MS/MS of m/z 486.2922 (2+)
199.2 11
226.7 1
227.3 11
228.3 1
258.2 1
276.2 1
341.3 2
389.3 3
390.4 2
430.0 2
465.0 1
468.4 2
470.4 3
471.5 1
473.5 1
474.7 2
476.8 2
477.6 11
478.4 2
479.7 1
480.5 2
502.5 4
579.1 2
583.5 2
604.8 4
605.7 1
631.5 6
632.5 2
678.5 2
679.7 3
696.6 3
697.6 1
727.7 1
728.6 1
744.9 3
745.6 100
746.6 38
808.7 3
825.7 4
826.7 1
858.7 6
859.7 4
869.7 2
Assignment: LLNELLEK (confidence 99%)
Calculated mass: 970.5699 Da; Matched intensity: 84%; Bond coverage: 7 of 7; Order taken from the database: none
Peaks accounted for: y3 +LEK at 389.3, y4 +L at 502.5, y5 +E at 631.5, y6 +N at 745.6, y7 +L at 858.7, b2 +LL at 227.3, b4 +NE at 470.4, b5 +L at 583.5, b6 +L at 696.6, b7 +E at 825.7, b6-NH3 at 679.7, b7-NH3 at 808.7, a2 at 199.2, p-H2O^2 at 477.6, b4+i at 471.5, y5+i at 632.5, b6+i at 697.6, y6+i at 746.6, b7+i at 826.7, y7+i at 859.7

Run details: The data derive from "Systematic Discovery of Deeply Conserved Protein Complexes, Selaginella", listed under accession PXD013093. organism=Selaginella moellendorffii. The sample: run type: fraction series; material: green tissue; extract: native protein extract, size exclusion chromatography; fraction: SEC fraction 06. The protein sample was treated with trypsin for digestion. The instrument used was Orbitrap Fusion Lumos. Fragment masses are of low resolution, good to about 0.5 m/z.